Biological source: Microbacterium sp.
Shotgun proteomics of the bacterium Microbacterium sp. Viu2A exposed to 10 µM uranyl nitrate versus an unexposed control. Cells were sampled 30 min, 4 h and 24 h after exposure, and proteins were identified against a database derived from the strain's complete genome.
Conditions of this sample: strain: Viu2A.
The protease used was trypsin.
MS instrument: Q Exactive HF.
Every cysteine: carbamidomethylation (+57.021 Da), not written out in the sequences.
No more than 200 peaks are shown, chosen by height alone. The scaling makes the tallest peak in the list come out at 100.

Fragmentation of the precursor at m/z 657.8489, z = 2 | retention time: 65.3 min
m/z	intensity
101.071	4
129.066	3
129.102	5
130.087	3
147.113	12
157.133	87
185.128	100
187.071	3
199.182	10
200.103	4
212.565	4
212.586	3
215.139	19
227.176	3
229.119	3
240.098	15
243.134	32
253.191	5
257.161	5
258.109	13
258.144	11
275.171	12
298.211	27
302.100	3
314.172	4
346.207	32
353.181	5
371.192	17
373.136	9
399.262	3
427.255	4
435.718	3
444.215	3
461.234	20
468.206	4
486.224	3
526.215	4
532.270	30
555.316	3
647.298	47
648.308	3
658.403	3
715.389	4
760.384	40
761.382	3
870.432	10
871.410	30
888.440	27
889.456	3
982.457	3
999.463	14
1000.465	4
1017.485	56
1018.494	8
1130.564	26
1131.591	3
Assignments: 147.113 [y1 +K], 275.171 [y2 +Q], 346.207 [y3 +A], 461.234 [y4 +D], 532.270 [y5 +A], 647.298 [y6 +D], 760.384 [y7 +L], 888.440 [y8 +Q], 1017.485 [y9 +E], 1130.564 [y10 +I], 185.128 [b2 +AL], 298.211 [b3 +I], 427.255 [b4 +E], 555.316 [b5 +Q], 129.102 [y1-H2O], 130.087 [y1-NH3], 257.161 [y2-H2O], 258.144 [y2-NH3], 870.432 [y8-H2O], 871.410 [y8-NH3], 435.718 [y8-H2O(2+)], 999.463 [y9-H2O], 157.133 [a2], 399.262 [a4], 187.071 [int(DA)], 199.182 [int(LI-CO)], 200.103 [int(AQ)], 215.139 [int(IE-CO)], 227.176 [int(LI)], 229.119 [int(LD)], 240.098 [int(EQ-H2O)], 243.134 [int(IE)], 258.109 [int(EQ)], 302.100 [int(DAD)], 353.181 [int(IEQ-H2O)], 371.192 [int(IEQ)], 373.136 [int(DADA)], 101.071 [immonium Q], 761.382 [y7 iso1], 1000.465 [y9-H2O iso1], 1018.494 [y9 iso1]
Candidate: ALIEQLDADAQK
Match probability: 0.99
PTMs: none
Chemical formula: C56H95N15O21
Backbone bonds with an ion: 10 of 11
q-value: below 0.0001
Observed mass: 1313.683 Da
Order taken from the database: A1-L2